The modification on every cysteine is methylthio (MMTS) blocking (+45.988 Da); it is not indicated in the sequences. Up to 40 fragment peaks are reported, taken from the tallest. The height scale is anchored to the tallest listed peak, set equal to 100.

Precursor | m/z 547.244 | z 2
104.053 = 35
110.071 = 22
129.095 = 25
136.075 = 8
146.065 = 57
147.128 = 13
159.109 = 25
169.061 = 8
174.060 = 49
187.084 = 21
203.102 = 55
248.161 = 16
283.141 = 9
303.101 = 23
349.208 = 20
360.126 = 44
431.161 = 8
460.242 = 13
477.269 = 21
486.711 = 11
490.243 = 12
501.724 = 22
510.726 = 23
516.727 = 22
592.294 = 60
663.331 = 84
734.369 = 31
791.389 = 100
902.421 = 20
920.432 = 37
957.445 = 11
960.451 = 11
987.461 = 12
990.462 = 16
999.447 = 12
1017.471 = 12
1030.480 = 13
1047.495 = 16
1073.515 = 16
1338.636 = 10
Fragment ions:
M immonium: 104.05
a1: 146.07
b1: 174.06
internal TT: 203.10
y2: 248.16
b2: 303.10
y3: 349.21
b3: 360.13
b4: 431.16
y4-NH3: 460.24
y4: 477.27
y5: 592.29
y6: 663.33
y7: 734.37
y8: 791.39
y9-H2O: 902.42
y9: 920.43
Possible peptides:
  (+42.01)-MEGAADQTTK, firm, 99%
Modifications: acetylation on the N-terminus
Formula: C43H72N12O19S
Monoisotopic mass: 1092.4757 Da
Cleavages seen: 8 of 9
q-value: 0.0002
Precursor neutral mass: 1092.473 Da
Order not shown by the fragments: T9-K10

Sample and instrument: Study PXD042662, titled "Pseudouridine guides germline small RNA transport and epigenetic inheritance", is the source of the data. Species: Arabidopsis thaliana. Conditions of this sample: extract: anti-GFP immunoprecipitation. Cleaved with trypsin. The measurements were made on Orbitrap Exploris 480.